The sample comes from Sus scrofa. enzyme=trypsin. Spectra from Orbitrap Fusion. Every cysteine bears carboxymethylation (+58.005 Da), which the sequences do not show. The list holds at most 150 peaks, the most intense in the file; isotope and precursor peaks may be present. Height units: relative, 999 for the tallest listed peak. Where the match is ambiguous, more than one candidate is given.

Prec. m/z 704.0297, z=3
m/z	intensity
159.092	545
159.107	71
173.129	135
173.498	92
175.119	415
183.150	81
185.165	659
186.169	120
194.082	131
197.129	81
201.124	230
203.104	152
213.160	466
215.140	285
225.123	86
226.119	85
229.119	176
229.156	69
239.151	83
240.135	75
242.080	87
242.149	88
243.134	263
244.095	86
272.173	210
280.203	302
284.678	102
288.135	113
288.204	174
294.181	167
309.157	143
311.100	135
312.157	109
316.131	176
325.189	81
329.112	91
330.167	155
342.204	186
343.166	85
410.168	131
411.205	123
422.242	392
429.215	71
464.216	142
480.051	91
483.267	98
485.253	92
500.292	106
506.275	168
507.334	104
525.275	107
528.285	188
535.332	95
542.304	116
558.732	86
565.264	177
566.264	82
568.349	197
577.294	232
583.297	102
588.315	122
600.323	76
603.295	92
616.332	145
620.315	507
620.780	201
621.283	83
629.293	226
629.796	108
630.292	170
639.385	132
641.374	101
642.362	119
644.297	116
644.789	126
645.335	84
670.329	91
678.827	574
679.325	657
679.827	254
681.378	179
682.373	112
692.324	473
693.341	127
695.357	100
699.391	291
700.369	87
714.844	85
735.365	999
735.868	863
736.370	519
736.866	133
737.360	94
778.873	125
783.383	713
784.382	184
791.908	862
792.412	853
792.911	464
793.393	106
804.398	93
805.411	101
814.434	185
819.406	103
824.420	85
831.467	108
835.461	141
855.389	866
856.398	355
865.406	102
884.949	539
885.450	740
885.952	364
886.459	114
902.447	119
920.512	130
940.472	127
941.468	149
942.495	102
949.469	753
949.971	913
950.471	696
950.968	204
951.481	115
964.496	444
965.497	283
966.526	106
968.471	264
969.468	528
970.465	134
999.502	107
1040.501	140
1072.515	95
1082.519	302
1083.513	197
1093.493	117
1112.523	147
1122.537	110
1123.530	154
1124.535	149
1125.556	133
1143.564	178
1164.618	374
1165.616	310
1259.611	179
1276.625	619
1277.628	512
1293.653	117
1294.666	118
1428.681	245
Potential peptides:
1. LVEWIIVQCGPDVGRPDR - high, 99%
Modified residues: only the fixed ones | Chemical formula: C93H148N26O28S | Calculated monoisotopic mass: 2109.0677 Da | Precursor error: -0.2 ppm | Bond coverage: 10 of 17 | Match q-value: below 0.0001 | Observed mass: 2109.067 Da | Stretches of unproven order: L1-V2, C9-D12, G14-D17
Explained peaks:
* 175.12 = y1
* 600.32 = y5
* 699.39 = y6
* 565.26 = y10^2+
* 629.29 = y11^2+
* 678.83 = y12^2+
* 735.37 = y13^2+
* 791.91 = y14^2+
* 884.95 = y15^2+
* 949.47 = y16^2+
* 213.16 = b2
* 342.20 = b3
* 528.29 = b4
* 641.37 = b5
* 583.30 = y5-17
* 681.38 = y6-18
* 620.78 = y11-17^2+
* 940.47 = y16-18^2+
* 1125.56 = b9-17
* 185.17 = a2
* 500.29 = a4
* 312.16 = int. PDV
* 411.21 = int. EWI-18
* 429.22 = int. EWI
* 542.30 = int. EWII
* 159.09 = Imm-W
* 186.17 = a2 M+1
* 621.28 = y11-17^2+ M+1
* 629.80 = y11^2+ M+1
* 679.33 = y12^2+ M+1
* 679.83 = y12^2+ M+2
* 735.87 = y13^2+ M+1
* 736.37 = y13^2+ M+2
* 736.87 = y13^2+ M+3
* 792.41 = y14^2+ M+1
* 792.91 = y14^2+ M+2
* 885.45 = y15^2+ M+1
* 885.95 = y15^2+ M+2
* 886.46 = y15^2+ M+3
* 949.97 = y16^2+ M+1
* 950.47 = y16^2+ M+2
* 950.97 = y16^2+ M+3